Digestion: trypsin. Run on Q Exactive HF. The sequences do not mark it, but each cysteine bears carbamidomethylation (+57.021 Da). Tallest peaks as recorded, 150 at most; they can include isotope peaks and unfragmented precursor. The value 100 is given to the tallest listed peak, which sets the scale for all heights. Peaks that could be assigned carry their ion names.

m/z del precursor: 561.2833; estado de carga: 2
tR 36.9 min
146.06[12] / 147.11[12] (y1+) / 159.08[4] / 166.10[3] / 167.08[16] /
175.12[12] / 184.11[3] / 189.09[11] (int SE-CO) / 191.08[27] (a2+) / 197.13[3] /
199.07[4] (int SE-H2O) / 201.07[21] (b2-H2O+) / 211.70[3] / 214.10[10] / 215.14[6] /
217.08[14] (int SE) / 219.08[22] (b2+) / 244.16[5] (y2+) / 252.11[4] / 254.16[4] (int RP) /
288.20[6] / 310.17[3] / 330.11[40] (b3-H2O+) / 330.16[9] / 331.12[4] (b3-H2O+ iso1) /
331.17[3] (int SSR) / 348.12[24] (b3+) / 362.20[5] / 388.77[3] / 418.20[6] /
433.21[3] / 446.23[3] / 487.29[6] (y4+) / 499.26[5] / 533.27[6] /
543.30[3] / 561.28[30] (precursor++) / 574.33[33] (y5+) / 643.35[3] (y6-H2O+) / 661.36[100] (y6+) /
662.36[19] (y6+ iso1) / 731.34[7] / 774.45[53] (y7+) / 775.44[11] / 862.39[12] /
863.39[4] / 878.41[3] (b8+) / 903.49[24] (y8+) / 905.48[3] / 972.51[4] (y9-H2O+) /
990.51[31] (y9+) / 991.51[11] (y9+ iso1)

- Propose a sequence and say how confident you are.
  MSELSSSRPK
Chance of being right: 0.99

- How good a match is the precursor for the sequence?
  Since the calculated m/z is 561.2846, the error works out to -2.3 ppm.

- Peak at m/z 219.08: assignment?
  m/z 219.08 is b2+: the first 2 residues (MS), charge 1+.

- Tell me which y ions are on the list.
  y1, y2, y4, y5, y6, y7, y8 and y9.